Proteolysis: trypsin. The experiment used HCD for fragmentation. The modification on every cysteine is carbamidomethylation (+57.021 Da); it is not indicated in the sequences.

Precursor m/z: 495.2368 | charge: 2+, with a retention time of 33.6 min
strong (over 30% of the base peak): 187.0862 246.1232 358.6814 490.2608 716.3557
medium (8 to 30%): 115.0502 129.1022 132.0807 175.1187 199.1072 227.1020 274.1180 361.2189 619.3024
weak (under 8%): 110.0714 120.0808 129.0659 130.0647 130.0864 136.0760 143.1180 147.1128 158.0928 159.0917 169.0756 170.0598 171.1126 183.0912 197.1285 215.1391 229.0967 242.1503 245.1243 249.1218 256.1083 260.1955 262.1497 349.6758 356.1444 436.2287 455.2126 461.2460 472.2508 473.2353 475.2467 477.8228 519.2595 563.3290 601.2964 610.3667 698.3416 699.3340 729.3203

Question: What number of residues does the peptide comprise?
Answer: It contains 8 residues.

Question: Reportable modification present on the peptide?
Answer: No.

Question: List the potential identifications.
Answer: SWPEEVSR
Assignment confidence: high

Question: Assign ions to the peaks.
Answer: 175.1187 is y1 +R; 262.1497 is y2 +S; 361.2189 is y3 +V; 490.2608 is y4 +E; 619.3024 is y5 +E; 716.3557 is y6 +P; 358.6814 is y6^2+; 274.1180 is b2 +SW; 158.0928 is y1-NH3; 245.1243 is y2-NH3; 472.2508 is y4-H2O; 473.2353 is y4-NH3; 601.2964 is y5-H2O; 698.3416 is y6-H2O; 699.3340 is y6-NH3; 349.6758 is y6-H2O^2+; 256.1083 is b2-H2O; 246.1232 is a2; 199.1072 is int(PE-CO); 227.1020 is int(PE); 356.1444 is int(PEE); 455.2126 is int(PEEV); 159.0917 is imm W

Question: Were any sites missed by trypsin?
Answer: Zero.

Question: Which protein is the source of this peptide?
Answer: Histone-lysine N-methyltransferase SETD1A (SETD1A, O15047), residues 1220 to 1227.

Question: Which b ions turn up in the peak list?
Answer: b2.

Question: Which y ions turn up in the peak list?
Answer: y1, y2, y3, y4, y5 and y6.